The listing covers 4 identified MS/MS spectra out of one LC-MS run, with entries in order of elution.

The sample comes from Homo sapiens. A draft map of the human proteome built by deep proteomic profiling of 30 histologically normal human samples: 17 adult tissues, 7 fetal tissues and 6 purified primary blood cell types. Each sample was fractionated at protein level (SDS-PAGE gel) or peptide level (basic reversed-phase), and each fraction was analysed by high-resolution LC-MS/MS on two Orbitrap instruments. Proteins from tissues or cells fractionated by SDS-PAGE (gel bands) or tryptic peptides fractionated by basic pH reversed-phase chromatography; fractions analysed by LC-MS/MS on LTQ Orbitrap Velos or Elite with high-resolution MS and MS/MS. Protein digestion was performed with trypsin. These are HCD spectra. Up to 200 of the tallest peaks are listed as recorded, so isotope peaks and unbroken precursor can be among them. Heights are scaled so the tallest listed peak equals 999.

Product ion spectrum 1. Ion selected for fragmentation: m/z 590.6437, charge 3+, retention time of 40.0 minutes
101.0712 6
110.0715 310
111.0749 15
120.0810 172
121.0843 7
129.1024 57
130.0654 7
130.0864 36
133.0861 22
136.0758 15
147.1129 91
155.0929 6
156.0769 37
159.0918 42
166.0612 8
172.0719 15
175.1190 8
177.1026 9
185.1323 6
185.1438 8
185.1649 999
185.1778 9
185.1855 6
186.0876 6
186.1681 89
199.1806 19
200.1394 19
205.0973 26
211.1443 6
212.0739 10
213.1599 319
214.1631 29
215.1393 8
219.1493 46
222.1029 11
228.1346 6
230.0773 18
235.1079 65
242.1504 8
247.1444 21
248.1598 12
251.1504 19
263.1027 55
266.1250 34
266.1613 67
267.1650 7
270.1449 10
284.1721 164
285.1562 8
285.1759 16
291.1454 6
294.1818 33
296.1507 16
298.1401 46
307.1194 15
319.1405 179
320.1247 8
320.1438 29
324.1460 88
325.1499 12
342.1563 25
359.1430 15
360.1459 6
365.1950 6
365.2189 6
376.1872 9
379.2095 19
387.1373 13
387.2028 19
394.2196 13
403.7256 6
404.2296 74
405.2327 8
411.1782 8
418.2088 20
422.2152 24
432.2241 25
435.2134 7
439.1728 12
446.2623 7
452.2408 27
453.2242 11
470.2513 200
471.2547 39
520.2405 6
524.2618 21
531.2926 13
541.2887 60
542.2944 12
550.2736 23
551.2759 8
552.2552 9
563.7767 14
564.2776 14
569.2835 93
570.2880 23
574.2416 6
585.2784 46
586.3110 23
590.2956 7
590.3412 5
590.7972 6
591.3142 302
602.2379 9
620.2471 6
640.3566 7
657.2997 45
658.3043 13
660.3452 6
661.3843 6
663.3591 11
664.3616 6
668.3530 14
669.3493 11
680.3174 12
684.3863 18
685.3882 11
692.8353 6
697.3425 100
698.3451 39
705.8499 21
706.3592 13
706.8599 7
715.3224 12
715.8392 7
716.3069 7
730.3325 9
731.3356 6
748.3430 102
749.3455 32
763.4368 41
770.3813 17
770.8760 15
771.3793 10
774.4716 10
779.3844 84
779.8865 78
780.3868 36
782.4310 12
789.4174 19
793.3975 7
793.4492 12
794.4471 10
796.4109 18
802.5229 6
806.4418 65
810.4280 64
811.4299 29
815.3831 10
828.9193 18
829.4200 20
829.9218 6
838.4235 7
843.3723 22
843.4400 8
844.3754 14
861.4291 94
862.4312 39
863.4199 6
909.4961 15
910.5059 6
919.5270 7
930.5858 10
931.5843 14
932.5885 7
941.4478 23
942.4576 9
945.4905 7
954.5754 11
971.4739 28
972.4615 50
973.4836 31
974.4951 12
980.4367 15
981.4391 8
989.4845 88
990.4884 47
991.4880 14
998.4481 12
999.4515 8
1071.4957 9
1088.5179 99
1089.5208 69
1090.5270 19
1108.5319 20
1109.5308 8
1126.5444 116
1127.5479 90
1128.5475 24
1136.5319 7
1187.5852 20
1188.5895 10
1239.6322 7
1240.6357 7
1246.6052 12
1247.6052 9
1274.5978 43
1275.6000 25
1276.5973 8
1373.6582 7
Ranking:
1. IVFGNIHQIYDWHK	0.99
PTMs: none
Precursor error: +2.5 ppm
Intensity explained: 65%
Bonds covered: 12 of 13
From protein: Kalirin (KALRN, O60229)
Taxon: Homo sapiens
Ion assignments:
- Q immonium, 101.0712
- H immonium, 110.0715
- H immonium M+1, 111.0749
- F immonium, 120.0810
- F immonium M+1, 121.0843
- y1-18, 129.1024
- y1-17, 130.0864
- Y immonium, 136.0758
- y1, 147.1129
- W immonium, 159.0918
- internal GN, 172.0719
- internal FG-28, 177.1026
- a2, 185.1649
- internal NI-28, 200.1394
- internal FG, 205.0973
- b2, 213.1599
- b2 M+1, 214.1631
- internal VF-28, 219.1493
- internal NI, 228.1346
- internal QI, 242.1504
- internal VF, 247.1444
- internal IH, 251.1504
- internal HQ, 266.1250
- y2-18, 266.1613
- y2-18 M+1, 267.1650
- y2, 284.1721
- internal GNI, 285.1562
- y2 M+1, 285.1759
- internal WH-28, 296.1507
- internal FGN, 319.1405
- internal FGN M+1, 320.1438
- internal WH, 324.1460
- internal WH M+1, 325.1499
- internal NIH, 365.1950
- internal IHQ, 379.2095
- internal VFGN, 418.2088
- y6-18^2+, 422.2152
- internal FGNI, 432.2241
- internal DWH, 439.1728
- y3-18, 452.2408
- y3-17, 453.2242
- y3, 470.2513
- y3 M+1, 471.2547
- internal QIYD, 520.2405
- b5, 531.2926
- y8^2+, 563.7767
- y8^2+ M+1, 564.2776
- y4, 585.2784
- internal YDWH, 602.2379
- y11-17^2+, 697.3425
- y11^2+, 705.8499
- y5-18, 730.3325
- y5-18 M+1, 731.3356
- y5, 748.3430
- y5 M+1, 749.3455
- y12-18^2+, 770.3813
- y12-18^2+ M+1, 770.8760
- y12-18^2+ M+2, 771.3793
- y12^2+, 779.3844
- y12^2+ M+1, 779.8865
- y12^2+ M+2, 780.3868
- y13^2+, 828.9193
- y13^2+ M+1, 829.4200
- y13^2+ M+2, 829.9218
- y6, 861.4291
- y6 M+1, 862.4312
- b8, 909.4961
- b8 M+1, 910.5059
- y7-18, 971.4739
- y7-17, 972.4615
- y7, 989.4845
- y7 M+1, 990.4884
- y7 M+2, 991.4880
- y8-18, 1108.5319
- y8-18 M+1, 1109.5308
- y8, 1126.5444
- y8 M+1, 1127.5479
- y8 M+2, 1128.5475
- y9, 1239.6322
- y9 M+1, 1240.6357

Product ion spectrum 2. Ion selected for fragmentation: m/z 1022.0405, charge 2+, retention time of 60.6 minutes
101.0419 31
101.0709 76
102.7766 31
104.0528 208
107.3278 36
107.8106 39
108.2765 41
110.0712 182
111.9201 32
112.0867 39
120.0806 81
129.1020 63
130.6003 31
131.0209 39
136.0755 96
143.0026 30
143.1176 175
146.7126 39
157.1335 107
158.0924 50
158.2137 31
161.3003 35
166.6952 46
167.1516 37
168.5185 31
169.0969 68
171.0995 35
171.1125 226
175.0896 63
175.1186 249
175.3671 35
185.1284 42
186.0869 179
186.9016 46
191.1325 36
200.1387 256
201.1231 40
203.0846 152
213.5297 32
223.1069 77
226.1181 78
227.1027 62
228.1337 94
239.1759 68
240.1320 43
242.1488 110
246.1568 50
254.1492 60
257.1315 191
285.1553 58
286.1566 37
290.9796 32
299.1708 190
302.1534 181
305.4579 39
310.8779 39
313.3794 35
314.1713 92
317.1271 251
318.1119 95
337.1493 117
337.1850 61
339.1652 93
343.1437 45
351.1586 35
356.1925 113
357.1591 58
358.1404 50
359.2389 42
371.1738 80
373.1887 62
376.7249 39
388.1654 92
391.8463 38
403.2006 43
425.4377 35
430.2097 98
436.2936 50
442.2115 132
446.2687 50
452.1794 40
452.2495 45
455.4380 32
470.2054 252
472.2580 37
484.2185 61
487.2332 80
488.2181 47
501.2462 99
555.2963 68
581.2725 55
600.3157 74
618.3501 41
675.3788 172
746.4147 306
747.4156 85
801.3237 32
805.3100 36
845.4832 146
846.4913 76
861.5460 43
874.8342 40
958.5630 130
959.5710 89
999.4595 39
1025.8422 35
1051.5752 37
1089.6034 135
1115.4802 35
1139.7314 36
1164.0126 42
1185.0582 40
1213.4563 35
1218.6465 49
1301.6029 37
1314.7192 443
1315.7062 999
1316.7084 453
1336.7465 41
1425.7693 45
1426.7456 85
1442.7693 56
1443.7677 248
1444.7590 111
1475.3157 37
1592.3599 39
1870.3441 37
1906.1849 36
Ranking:
1. VAMANIQPQ(deam)MLVAGATSIAR	0.98
PTMs: deamidation on Q9
Precursor error: +0.6 ppm
Intensity explained: 60%
Bonds covered: 17 of 19
From protein: Vinculin (VCL, P18206)
Taxon: Homo sapiens
Ion assignments:
- Q immonium, 101.0709
- M immonium, 104.0528
- R-17 immonium, 112.0867
- a2, 143.1176
- internal IA-28, 157.1335
- y1-17, 158.0924
- b2, 171.1125
- internal AM-28, 175.0896
- y1, 175.1186
- internal IA, 185.1284
- internal AN, 186.0869
- internal NI-28, 200.1387
- internal SI, 201.1231
- internal AM, 203.0846
- internal QP, 226.1181
- internal PQ(deam), 227.1027
- internal NI, 228.1337
- internal IQ, 242.1488
- y2, 246.1568
- internal ANI, 299.1708
- b3, 302.1534
- internal MAN, 317.1271
- internal NIQ, 356.1925
- internal PQ(deam)M, 358.1404
- y3, 359.2389
- b4, 373.1887
- internal AMAN, 388.1654
- internal MANI, 430.2097
- y4, 446.2687
- b5-17, 470.2054
- b5, 487.2332
- b6, 600.3157
- y6, 618.3501
- y7, 675.3788
- y8, 746.4147
- y8 M+1, 747.4156
- y9, 845.4832
- y9 M+1, 846.4913
- y10, 958.5630
- y10 M+1, 959.5710
- y11, 1089.6034
- y12, 1218.6465
- y13, 1315.7062
- y13 M+1, 1316.7084
- y14-18, 1425.7693
- y14-17, 1426.7456
- y14, 1443.7677
- y14 M+1, 1444.7590

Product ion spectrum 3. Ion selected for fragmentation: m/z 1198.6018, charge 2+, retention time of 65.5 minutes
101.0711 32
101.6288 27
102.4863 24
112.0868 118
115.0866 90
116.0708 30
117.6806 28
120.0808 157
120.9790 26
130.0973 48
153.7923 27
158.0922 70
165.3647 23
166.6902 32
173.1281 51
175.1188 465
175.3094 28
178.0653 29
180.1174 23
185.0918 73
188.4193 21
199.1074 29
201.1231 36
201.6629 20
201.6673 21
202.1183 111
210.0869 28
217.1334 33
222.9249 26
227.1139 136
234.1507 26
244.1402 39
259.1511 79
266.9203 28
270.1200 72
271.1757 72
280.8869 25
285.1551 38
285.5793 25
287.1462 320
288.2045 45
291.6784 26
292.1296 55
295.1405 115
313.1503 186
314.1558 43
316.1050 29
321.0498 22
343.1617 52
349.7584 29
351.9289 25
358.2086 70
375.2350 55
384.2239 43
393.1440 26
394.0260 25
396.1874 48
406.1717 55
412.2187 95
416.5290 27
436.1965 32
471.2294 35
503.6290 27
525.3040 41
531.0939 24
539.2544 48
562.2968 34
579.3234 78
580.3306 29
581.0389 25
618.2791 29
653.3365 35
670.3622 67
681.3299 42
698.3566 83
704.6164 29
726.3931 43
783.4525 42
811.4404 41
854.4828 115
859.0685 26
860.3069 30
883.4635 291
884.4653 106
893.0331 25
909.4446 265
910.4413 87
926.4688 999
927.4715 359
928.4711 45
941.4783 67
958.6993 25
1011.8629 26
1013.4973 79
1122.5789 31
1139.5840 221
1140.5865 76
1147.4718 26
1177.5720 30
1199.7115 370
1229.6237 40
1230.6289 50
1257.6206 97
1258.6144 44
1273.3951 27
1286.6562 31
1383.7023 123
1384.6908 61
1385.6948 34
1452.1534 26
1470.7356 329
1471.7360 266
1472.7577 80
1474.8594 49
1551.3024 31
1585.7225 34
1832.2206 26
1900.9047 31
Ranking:
1. (carb)-SRPSQVLDSPFPTGSAFGFSLR	0.99
PTMs: carbamylation on the N-terminus
Precursor error: -1.3 ppm
Intensity explained: 64%
Bonds covered: 14 of 21
From protein: Integrin alpha-IIb (ITGA2B, P08514)
Taxon: Homo sapiens
Ion assignments:
- Q immonium, 101.0711
- R-17 immonium, 112.0868
- F immonium, 120.0808
- y1-17, 158.0922
- internal SL-28, 173.1281
- y1, 175.1188
- internal PS, 185.0918
- internal PT, 199.1074
- internal SL, 201.1231
- a2, 259.1511
- b2-17, 270.1200
- y2-17, 271.1757
- b2, 287.1462
- y2, 288.2045
- internal GFS, 292.1296
- internal PSQ-18, 295.1405
- internal PSQ, 313.1503
- internal PSQ M+1, 314.1558
- internal PTGS, 343.1617
- y3-17, 358.2086
- y3, 375.2350
- internal PSQV, 412.2187
- b4, 471.2294
- internal PSQVL, 525.3040
- y5-17, 562.2968
- y5, 579.3234
- y5 M+1, 580.3306
- a6, 670.3622
- b6-17, 681.3299
- b6, 698.3566
- y6, 726.3931
- b7, 811.4404
- b17^2+, 909.4446
- b8, 926.4688
- b8 M+1, 927.4715
- b8 M+2, 928.4711
- y9, 941.4783
- b9, 1013.4973
- y11, 1139.5840
- y11 M+1, 1140.5865
- a11, 1229.6237
- a11 M+1, 1230.6289
- b11, 1257.6206
- b11 M+1, 1258.6144
- y12, 1286.6562
- y13, 1383.7023
- y14, 1470.7356
- y14 M+1, 1471.7360

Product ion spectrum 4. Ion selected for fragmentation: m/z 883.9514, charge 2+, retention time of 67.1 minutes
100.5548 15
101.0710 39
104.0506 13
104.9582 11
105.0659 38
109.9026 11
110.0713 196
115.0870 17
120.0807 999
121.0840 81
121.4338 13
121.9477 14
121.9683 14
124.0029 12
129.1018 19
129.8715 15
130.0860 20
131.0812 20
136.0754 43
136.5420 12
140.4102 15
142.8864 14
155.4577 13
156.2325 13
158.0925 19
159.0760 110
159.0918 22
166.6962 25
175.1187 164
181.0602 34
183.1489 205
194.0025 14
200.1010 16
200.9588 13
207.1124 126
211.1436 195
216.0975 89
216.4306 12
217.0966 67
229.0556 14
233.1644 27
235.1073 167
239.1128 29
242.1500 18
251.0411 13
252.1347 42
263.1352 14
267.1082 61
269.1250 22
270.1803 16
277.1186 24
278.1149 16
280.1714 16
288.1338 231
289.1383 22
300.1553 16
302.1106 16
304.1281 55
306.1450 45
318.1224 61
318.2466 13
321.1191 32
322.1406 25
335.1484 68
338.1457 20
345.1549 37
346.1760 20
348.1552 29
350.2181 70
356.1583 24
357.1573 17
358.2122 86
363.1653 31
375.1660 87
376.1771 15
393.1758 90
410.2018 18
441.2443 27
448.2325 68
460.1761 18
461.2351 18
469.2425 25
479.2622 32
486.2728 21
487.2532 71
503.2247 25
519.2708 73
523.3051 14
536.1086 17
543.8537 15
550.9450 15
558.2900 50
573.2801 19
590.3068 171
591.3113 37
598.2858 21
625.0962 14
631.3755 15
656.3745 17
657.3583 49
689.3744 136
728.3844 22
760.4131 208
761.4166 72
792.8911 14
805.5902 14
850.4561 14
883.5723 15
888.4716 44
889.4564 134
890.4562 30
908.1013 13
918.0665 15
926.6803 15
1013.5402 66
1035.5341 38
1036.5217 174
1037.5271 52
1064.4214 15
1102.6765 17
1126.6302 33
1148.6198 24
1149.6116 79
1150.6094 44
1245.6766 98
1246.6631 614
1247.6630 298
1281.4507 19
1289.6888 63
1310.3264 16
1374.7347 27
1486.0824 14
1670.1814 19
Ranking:
1. ASFSQPLFQ(deam)AVAAIC(cam)R	0.99
PTMs: deamidation on Q9 and carbamidomethylation on C15
Precursor error: +3.5 ppm
Intensity explained: 73%
Bonds covered: 14 of 15
From protein: Fermitin family homolog 3 (FERMT3, Q86UX7)
Taxon: Homo sapiens
Ion assignments:
- Q immonium, 101.0710
- F immonium, 120.0807
- F immonium M+1, 121.0840
- a2, 131.0812
- y1-17, 158.0925
- b2, 159.0760
- y1, 175.1187
- internal PL-28, 183.1489
- internal SF-28, 207.1124
- internal PL, 211.1436
- internal SQ, 216.0975
- internal SF-18, 217.0966
- internal SF, 235.1073
- internal AVA, 242.1500
- internal FQ(deam), 277.1186
- b3-18, 288.1338
- b3-18 M+1, 289.1383
- internal Q(deam)AV, 300.1553
- internal SFS-18, 304.1281
- b3, 306.1450
- y2-17, 318.1224
- internal SFS, 322.1406
- y2, 335.1484
- internal FSQ-18, 345.1549
- internal FQ(deam)A, 348.1552
- internal PLF, 358.2122
- internal FSQ, 363.1653
- b4-18, 375.1660
- b4, 393.1758
- y3, 448.2325
- internal QPLF, 486.2728
- internal PLFQ(deam), 487.2532
- b5-18, 503.2247
- y4, 519.2708
- internal PLFQ(deam)A, 558.2900
- y5-17, 573.2801
- y5, 590.3068
- y5 M+1, 591.3113
- internal PLFQ(deam)AV, 657.3583
- y6, 689.3744
- y7, 760.4131
- y7 M+1, 761.4166
- y8, 889.4564
- y8 M+1, 890.4562
- y9, 1036.5217
- y9 M+1, 1037.5271
- y10, 1149.6116
- y10 M+1, 1150.6094
- y11, 1246.6631
- y11 M+1, 1247.6630